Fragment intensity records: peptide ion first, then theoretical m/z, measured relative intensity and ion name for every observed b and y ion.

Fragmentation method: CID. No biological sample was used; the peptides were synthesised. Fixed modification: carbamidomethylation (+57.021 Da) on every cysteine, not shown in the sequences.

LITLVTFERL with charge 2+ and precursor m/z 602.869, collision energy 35
227.175 18 b2+
288.203 9 y2+
328.223 12 b3+
333.184 2 y5++
417.246 21 y3+
439.261 3 y7++
441.307 17 b4+
537.321 100 b9++
540.376 53 b5+
546.327 41 y9++
564.314 84 y4+
641.423 23 b6+
665.362 98 y5+
764.430 52 y6+
788.492 7 b7+
877.514 20 y7+
917.534 7 b8+
978.562 72 y8+
1073.635 9 b9+
1091.646 2 y9+

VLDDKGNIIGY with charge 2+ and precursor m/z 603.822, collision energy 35
182.081 10 y1+
213.160 16 b2+
239.103 47 y2+
286.158 1 b5++
328.187 6 b3+
352.187 26 y3+
371.690 1 b7++
428.232 9 b8++
440.232 1 y8++
443.214 4 b4+
465.271 8 y4+
484.774 26 b9++
513.285 33 b10++
554.288 7 y10++
571.309 7 b5+
579.314 1 y5+
628.330 1 b6+
636.335 4 y6+
742.373 10 b7+
764.430 3 y7+
855.457 69 b8+
879.457 8 y8+
968.541 100 b9+
994.484 85 y9+
1025.563 21 b10+
1107.568 3 y10+

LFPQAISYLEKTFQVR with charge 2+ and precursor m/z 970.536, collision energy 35
358.213 1 b3+
402.246 5 y3+
486.271 2 b4+
549.314 17 y4+
557.308 12 b5+
592.327 1 y9++
635.843 2 y10++
645.858 1 b11++
650.362 36 y5+
670.392 15 b6+
692.385 3 y11++
696.382 2 b12++
757.424 5 b7+
769.916 3 b13++
778.457 40 y6+
791.933 3 y13++
833.946 2 b14++
883.480 3 b15++
907.500 43 y7+
920.488 15 b8+
1020.584 34 y8+
1033.572 7 b9+
1162.614 12 b10+
1183.647 34 y9+
1270.679 100 y10+
1290.709 6 b11+
1383.763 33 y11+
1391.757 8 b12+
1454.800 22 y12+
1538.825 3 b13+
1582.859 4 y13+
1666.884 2 b14+
1679.911 13 y14+
1765.952 5 b15+

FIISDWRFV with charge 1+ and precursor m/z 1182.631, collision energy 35
374.244 1 b3+
421.256 2 y3+
461.276 1 b4+
576.303 1 b5+
607.335 100 y4+
722.362 2 y5+
762.382 2 b6+
809.394 1 y6+
918.483 16 b7+
922.478 1 y7+
1035.562 1 y8+
1065.552 7 b8+

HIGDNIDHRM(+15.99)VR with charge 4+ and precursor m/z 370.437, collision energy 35
126.079 1 b2++
154.589 1 b3++
175.119 3 y1+
193.113 1 y4+++
212.103 2 b4++
238.799 76 y5+++
251.150 12 b2+
269.124 3 b5++
274.187 1 y2+
277.141 6 y6+++
289.166 6 y4++
301.475 1 b8+++
308.172 3 b3+
353.509 50 b9+++
383.180 27 b7++
391.193 3 y9+++
402.521 2 b10+++
410.200 20 y10+++
415.208 100 y6++
421.223 5 y3+
423.199 27 b4+
435.544 1 b11+++
447.895 11 y11+++
451.709 4 b8++
471.751 14 y7++
528.772 3 y8++
529.760 2 b9++
537.242 67 b5+
577.324 1 y4+
586.285 2 y9++
603.278 1 b10++
614.796 4 y10++
650.326 2 b6+
671.338 1 y11++
714.383 1 y5+
765.353 10 b7+
829.410 1 y6+

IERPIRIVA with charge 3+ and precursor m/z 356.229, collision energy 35
189.123 1 y2+
200.121 1 b3++
243.134 2 b2+
248.648 1 b4++
286.200 1 y5++
302.207 1 y3+
305.190 1 b5++
334.726 1 y6++
383.240 3 b6++
399.235 1 b3+
412.777 27 y7++
439.782 7 b7++
458.309 1 y4+
477.298 100 y8++
489.316 38 b8++
496.288 1 b4+
571.393 1 y5+
609.372 1 b5+
668.445 1 y6+
765.473 1 b6+

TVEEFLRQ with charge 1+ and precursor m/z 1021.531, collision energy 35
303.178 2 y2+
330.166 1 b3+
416.262 4 y3+
459.209 7 b4+
563.330 47 y4+
606.277 6 b5+
692.373 72 y5+
719.361 6 b6+
821.415 29 y6+
875.462 100 b7+
920.484 3 y7+

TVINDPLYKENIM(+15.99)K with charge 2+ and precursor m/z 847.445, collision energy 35
294.148 6 y2+
314.207 4 b3+
407.232 4 y3+
428.250 3 b4+
471.242 3 y7++
521.275 11 y4+
543.277 30 b5+
576.310 19 y9++
587.311 2 b10++
633.824 3 y10++
640.330 1 b6+
644.333 4 b11++
650.318 17 y5+
690.845 21 y11++
747.387 63 y12++
753.414 10 b7+
774.392 4 b13++
778.413 20 y6+
796.921 3 y13++
916.477 15 b8+
941.476 12 y7+
1044.572 2 b9+
1054.560 4 y8+
1151.613 100 y9+
1173.615 11 b10+
1266.640 12 y10+
1287.658 6 b11+
1380.683 9 y11+
1400.742 16 b12+
1493.767 3 y12+
1547.777 3 b13+
1592.835 1 y13+